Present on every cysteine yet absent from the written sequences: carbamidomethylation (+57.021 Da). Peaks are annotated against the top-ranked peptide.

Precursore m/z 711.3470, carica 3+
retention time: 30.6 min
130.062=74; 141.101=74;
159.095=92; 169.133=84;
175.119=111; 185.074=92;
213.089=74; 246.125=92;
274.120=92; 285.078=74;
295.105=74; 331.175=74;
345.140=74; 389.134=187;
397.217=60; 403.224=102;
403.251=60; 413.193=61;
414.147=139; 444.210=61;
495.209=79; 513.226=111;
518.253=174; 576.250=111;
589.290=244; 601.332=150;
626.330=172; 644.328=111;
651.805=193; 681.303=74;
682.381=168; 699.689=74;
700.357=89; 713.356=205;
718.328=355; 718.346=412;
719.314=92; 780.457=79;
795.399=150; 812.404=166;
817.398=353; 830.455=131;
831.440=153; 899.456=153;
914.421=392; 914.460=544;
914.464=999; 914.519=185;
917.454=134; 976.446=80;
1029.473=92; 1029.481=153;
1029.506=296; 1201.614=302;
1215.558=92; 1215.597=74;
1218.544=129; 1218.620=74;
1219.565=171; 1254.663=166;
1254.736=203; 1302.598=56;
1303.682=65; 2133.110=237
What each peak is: 175.119 -> y1, 403.224 -> y3, 518.253 -> y4, 589.290 -> y5, 718.328 -> y6, 817.398 -> y7, 914.460 -> y8, 1029.481 -> y9, 1215.558 -> y10, 1302.598 -> y11, 651.805 -> y11^2, 444.210 -> b4, 644.328 -> b6, 917.454 -> b9, 1218.544 -> b11, 513.226 -> b5-H2O, 713.356 -> b7-H2O, 812.404 -> b8-H2O, 899.456 -> b9-H2O, 345.140 -> int TEN
Proposed peptide: VTENSLSVSWDPVEADIDR (0.99)
Bonds covered: 12 of 18 | Protein's organism: Mus musculus | Residues the ladder does not order: V1-N4, S5-L6, S7-V8, I17-D18

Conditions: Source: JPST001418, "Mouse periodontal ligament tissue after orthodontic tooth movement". Sample organism: Mus musculus. Recorded for this sample: strain: C57BL/6J; material: periodontal ligament, distal side (tension); treatment: none (contralateral control molar); time: 14 days. The proteins were cleaved with trypsin. The measurements were made on TripleTOF 5600.